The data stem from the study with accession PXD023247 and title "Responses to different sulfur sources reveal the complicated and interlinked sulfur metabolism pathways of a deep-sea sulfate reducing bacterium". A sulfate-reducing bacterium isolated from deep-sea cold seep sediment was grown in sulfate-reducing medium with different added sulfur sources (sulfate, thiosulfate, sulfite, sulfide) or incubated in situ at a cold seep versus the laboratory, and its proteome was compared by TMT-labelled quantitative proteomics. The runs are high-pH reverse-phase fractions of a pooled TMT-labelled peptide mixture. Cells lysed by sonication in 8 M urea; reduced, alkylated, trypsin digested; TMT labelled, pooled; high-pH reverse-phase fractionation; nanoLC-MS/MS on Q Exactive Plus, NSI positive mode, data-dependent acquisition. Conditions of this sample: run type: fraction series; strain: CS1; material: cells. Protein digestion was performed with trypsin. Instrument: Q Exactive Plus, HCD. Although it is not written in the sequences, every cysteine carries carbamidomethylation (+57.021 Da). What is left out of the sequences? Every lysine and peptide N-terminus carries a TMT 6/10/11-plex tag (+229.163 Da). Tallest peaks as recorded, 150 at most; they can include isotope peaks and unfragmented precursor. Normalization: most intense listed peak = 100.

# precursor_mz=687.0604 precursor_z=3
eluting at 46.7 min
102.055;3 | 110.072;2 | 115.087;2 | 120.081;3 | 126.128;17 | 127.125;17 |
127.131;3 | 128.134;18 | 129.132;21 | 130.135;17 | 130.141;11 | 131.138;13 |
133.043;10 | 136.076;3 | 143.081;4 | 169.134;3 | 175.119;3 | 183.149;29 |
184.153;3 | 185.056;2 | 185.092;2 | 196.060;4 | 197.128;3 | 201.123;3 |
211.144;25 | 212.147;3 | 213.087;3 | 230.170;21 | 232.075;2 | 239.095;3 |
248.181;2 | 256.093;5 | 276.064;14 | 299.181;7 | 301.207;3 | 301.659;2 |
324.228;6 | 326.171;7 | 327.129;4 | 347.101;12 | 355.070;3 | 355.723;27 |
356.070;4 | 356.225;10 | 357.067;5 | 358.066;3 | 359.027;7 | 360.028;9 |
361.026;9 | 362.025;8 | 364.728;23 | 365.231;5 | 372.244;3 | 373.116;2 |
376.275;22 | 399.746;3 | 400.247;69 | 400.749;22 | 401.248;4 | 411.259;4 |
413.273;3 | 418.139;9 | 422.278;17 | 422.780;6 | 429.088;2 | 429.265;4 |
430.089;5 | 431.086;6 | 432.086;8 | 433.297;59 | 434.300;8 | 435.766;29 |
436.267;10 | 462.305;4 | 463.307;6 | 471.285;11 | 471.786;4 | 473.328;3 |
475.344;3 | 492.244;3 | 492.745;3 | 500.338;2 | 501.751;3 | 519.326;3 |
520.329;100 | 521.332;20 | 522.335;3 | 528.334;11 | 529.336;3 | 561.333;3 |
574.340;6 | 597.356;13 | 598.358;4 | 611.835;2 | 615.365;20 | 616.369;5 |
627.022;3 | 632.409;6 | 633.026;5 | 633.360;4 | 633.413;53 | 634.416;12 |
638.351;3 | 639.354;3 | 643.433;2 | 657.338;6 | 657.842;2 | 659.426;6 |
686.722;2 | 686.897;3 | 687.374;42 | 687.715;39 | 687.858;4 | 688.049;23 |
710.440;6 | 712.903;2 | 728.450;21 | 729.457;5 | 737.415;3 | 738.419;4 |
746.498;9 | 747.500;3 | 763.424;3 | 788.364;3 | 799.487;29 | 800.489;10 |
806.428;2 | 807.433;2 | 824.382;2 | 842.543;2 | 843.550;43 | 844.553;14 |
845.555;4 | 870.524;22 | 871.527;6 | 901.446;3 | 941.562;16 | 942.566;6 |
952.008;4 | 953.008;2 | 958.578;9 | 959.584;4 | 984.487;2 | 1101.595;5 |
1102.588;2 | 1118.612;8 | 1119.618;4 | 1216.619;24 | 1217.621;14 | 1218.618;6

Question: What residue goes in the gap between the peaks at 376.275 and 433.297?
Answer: Here the gap is 57.022, a match for glycine (G) with its residue mass of 57.021.

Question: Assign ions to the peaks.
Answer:
  520.329 y3
  433.297 y2
  633.413 y4
  843.550 y6
  799.487 b7
  183.149 PL-CO internal
  211.144 PL internal
  1216.619 b11
  870.524 b8
  376.275 y1
  230.170 whole tag
  728.450 b6
  129.132 reporter
  615.365 b5
  521.332 y3 isotope
  128.134 reporter
  126.128 reporter
  127.125 reporter
  130.135 reporter
  422.278 y6++
  941.562 b9
  1217.621 b11 isotope
  276.064 CD internal
  844.553 y6 isotope
  131.138 reporter
  597.356 b5-H2O
  347.101 ACD internal
  634.416 y4 isotope
  528.334 b4
  130.141 reporter
  133.043 C(cam) immonium
  800.489 b7 isotope
  746.498 y5
  418.139 AACD internal
  958.578 y7
  434.300 y2 isotope
  1118.612 y8
  326.171 DPL internal
  324.228 PLL internal
  942.566 b9 isotope
  871.527 b8 isotope
  422.780 y6++ isotope
  710.440 b6-H2O
  1218.618 b11 2nd isotope
  1101.595 b10
  729.457 b6 isotope
  616.369 b5 isotope
  429.265 b3
  143.081 AA internal
  959.584 y7 isotope
  411.259 b3-H2O
  1119.618 y8 isotope
  598.358 b5-H2O isotope
  845.555 y6 2nd isotope
  201.123 SL internal
  301.207 b1
  213.087 DP internal
  212.147 PL internal isotope
  413.273 y6-H2O++
  529.336 b4 isotope
  372.244 b2
  127.131 reporter
  184.153 PL-CO internal isotope
  747.500 y5 isotope
  522.335 y3 2nd isotope
  232.075 AC internal
  500.338 a4
  373.116 CDP internal
  115.087 AA-CO internal
  185.092 DP-CO internal

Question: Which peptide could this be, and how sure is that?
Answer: AAGVSLAAACDPLLSGK
Chance of being right: 99%

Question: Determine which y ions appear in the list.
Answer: y1, y2, y3, y4, y5, y6, y7 and y8.

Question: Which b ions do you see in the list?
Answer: b1, b2, b3, b4, b5, b6, b7, b8, b9, b10 and b11.